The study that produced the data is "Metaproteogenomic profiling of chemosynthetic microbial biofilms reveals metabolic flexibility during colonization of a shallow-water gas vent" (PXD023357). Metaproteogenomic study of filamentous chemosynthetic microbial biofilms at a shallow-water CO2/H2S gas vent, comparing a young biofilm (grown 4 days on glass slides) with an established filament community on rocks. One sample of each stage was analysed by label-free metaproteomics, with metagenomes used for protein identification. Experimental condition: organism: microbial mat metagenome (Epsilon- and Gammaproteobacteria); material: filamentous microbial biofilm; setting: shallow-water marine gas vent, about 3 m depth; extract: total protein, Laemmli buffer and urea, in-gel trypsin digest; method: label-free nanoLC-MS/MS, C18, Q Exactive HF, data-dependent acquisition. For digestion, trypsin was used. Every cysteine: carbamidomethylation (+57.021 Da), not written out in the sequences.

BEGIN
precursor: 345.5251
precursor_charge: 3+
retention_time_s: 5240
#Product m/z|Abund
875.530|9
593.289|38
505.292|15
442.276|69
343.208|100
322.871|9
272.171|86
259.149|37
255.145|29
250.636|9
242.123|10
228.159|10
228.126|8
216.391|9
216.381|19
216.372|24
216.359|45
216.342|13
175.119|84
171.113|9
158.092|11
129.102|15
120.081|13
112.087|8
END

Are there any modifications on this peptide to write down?
Nope.

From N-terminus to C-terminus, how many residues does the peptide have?
The peptide has 8 residues.

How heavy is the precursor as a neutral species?
Neutral mass = 3 × (m/z − 1.00728) = 1033.553 Da.

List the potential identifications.
1. KFWMVAPR, probability 0.99

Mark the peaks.
175.12 is y1; 272.17 is y2; 343.21 is y3; 442.28 is y4; 593.29 is b4; 158.09 is y1-NH3; 255.15 is y2-NH3; 171.11 is int. VA; 112.09 is Imm-R-NH3; 120.08 is Imm-F

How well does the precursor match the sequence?
The error is +0.3 ppm, given a calculated m/z of 345.5250.

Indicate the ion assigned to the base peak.
Identity of m/z 343.208: y3 - the last 3 residues (APR), charge 1+.

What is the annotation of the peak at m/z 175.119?
Ion y1 is the peak at m/z 175.119: the last residue (R), charge 1+.

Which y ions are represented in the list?
y1, y2, y3 and y4.